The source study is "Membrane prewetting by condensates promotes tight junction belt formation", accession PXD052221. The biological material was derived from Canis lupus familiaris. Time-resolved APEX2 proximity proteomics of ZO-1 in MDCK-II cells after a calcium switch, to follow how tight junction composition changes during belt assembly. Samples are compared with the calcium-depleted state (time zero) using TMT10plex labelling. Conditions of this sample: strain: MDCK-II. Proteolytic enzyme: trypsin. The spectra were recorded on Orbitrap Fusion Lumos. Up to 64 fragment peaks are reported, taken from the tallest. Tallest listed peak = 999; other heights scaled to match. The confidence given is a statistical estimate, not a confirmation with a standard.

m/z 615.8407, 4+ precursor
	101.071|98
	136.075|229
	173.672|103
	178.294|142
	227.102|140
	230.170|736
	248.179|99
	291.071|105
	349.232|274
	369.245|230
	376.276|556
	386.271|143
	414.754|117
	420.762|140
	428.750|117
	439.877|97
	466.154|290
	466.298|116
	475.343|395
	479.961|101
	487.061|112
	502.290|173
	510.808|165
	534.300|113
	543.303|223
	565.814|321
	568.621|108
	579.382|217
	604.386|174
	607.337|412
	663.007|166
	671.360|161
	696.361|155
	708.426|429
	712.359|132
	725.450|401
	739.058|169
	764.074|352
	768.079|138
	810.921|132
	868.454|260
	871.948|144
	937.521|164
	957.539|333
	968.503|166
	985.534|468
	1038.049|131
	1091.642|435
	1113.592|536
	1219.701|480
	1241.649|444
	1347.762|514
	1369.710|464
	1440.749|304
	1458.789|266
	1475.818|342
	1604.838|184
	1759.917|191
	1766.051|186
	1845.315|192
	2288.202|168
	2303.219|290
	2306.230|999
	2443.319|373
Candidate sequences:
1. [TMT6plex]-RPLEMEQQQAYRPEVK[TMT6plex] - very strong, 99%
Molecular formula: C102[13C]8H180N28[15N]2O31S | Intensity explained: 60% | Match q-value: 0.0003 | Order taken from the database: P2-E4, Y11-R12
Labelled peaks: 101.071 = Imm-Q; 136.075 = Imm-Y; 227.102 = internal-PE; 230.170 = intact tag; 376.276 = y1; 386.271 = b1; 420.762 = y5-NH3²⁺; 428.750 = b5²⁺; 466.298 = b2-NH3; 475.343 = y2; 502.290 = y6-NH3²⁺; 510.808 = y6²⁺; 579.382 = b3-NH3; 604.386 = y3; 708.426 = b4-NH3; 712.359 = b10-NH3²⁺; 725.450 = b4; 868.454 = y12²⁺; 871.948 = b12-NH3²⁺; 957.539 = a6; 968.503 = b6-NH3; 985.534 = b6; 1038.049 = y15²⁺; 1091.642 = y7; 1113.592 = b7; 1219.701 = y8; 1241.649 = b8; 1347.762 = y9; 1369.710 = b9; 1440.749 = b10; 1458.789 = y10-NH3; 1475.818 = y10; 1759.917 = b12